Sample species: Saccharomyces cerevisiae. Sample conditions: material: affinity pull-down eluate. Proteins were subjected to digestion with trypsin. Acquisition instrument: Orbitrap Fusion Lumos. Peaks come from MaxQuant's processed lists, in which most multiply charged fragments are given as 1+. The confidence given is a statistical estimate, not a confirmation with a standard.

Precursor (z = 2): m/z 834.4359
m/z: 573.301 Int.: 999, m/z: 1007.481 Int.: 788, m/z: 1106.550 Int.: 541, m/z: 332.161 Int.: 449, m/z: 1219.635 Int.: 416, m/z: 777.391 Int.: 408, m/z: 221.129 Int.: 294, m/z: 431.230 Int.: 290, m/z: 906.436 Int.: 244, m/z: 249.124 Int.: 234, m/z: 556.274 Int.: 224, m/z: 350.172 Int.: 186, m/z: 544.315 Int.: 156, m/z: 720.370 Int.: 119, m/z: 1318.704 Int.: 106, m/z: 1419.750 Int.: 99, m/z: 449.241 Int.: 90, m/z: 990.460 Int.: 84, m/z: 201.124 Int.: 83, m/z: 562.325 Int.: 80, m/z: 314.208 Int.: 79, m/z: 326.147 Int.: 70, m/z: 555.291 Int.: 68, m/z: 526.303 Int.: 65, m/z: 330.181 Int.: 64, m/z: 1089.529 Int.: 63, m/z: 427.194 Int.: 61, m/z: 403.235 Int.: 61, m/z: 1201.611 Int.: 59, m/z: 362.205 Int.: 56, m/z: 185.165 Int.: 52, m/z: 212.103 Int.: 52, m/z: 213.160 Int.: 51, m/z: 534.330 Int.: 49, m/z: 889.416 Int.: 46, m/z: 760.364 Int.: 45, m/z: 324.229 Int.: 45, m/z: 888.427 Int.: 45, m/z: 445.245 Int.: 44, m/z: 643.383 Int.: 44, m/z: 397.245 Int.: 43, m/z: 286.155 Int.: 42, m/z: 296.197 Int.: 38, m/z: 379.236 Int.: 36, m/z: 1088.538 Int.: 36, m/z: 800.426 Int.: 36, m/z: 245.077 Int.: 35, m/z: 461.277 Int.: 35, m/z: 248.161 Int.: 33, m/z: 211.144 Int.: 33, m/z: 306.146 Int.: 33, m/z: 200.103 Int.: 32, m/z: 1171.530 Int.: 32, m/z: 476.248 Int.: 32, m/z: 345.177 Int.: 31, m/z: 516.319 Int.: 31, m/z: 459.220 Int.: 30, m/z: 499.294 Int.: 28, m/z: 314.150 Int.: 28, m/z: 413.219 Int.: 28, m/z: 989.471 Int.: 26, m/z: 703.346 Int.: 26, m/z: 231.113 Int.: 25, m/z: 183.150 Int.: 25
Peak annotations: 573.301 (y5); 1007.481 (y9); 1106.550 (y10); 332.161 (b3-H2O); 1219.635 (y11); 777.391 (y7); 221.129 (a2); 431.230 (b4-H2O); 906.436 (y8); 249.124 (b2); 556.274 (y5-NH3); 350.172 (b3); 544.315 (b5-H2O); 720.370 (y6); 1318.704 (y12); 1419.750 (y13); 449.241 (b4); 990.460 (y9-NH3); 201.124 (int(TV)); 562.325 (b5); 314.208 (int(TVL)); 326.147 (int(PNN)); 555.291 (y5-H2O); 1089.529 (y10-NH3); 427.194 (int(PNNT)); 362.205 (y3); 185.165 (int(VL-CO)); 212.103 (int(PN)); 213.160 (int(VL)); 534.330 (a5); 760.364 (y7-NH3); 888.427 (y8-H2O); 643.383 (b6-H2O); 296.197 (int(TVL-H2O)); 1088.538 (y10-H2O); 461.277 (int(FTVL)); 248.161 (y2); 476.248 (y4); 345.177 (y3-NH3); 459.220 (y4-NH3); 989.471 (y9-H2O); 703.346 (y6-NH3); 231.113 (b2-H2O)
Putative peptide: TFTVLVTEGFPNNTK
P(correct): 99%
Other possibilities: none
Mods: none
Calculated mass: 1666.8566 Da
Matched intensity: 89%
Backbone bonds with an ion: 12 of 14
Organism: Saccharomyces cerevisiae